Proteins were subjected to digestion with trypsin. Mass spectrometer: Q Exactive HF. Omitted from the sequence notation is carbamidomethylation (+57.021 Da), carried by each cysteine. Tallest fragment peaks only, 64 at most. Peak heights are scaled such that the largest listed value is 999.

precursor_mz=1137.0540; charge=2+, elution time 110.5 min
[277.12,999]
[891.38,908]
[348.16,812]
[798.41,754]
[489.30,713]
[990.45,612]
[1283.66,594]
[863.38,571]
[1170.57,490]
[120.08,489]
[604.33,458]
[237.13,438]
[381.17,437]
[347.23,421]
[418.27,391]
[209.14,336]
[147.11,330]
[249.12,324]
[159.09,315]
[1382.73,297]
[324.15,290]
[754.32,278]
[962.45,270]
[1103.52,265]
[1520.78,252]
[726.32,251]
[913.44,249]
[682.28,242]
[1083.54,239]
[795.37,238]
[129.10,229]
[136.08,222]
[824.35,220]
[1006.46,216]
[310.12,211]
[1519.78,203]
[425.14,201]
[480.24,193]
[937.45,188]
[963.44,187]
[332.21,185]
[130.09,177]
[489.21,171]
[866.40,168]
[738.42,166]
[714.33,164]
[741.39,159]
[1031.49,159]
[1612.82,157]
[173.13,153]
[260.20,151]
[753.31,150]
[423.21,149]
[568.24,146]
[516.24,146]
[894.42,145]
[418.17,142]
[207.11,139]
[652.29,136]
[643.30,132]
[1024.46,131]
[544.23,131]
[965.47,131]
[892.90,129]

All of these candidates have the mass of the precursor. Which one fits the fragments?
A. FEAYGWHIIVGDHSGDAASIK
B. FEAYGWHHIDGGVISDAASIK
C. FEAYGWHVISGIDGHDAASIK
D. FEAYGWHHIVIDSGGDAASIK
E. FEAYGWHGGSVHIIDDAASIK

FEAYGWHVISGIDGHDAASIK, choice C.

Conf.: 99%
Peak identities:
* 147.11 = y1
* 260.20 = y2
* 347.23 = y3
* 418.27 = y4
* 489.30 = y5
* 604.33 = y6
* 741.39 = y7
* 798.41 = y8
* 913.44 = y9
* 1083.54 = y11
* 1170.57 = y12
* 1283.66 = y13
* 1382.73 = y14
* 1519.78 = y15
* 277.12 = b2
* 348.16 = b3
* 568.24 = b5
* 754.32 = b6
* 891.38 = b7
* 990.45 = b8
* 1103.52 = b9
* 892.90 = b16^2
* 129.10 = y1-18
* 130.09 = y1-17
* 249.12 = a2
* 726.32 = a6
* 863.38 = a7
* 962.45 = a8
* 209.14 = internal-HV-28
* 237.13 = internal-HV
* 310.12 = internal-DGH
* 324.15 = internal-WH
* 381.17 = internal-GWH
* 423.21 = internal-WHV
* 425.14 = internal-DGHD
* 480.24 = internal-GWHV
* 544.23 = internal-YGWH
* 120.08 = immonium F
* 136.08 = immonium Y
* 159.09 = immonium W
* 1520.78 = y15 M+1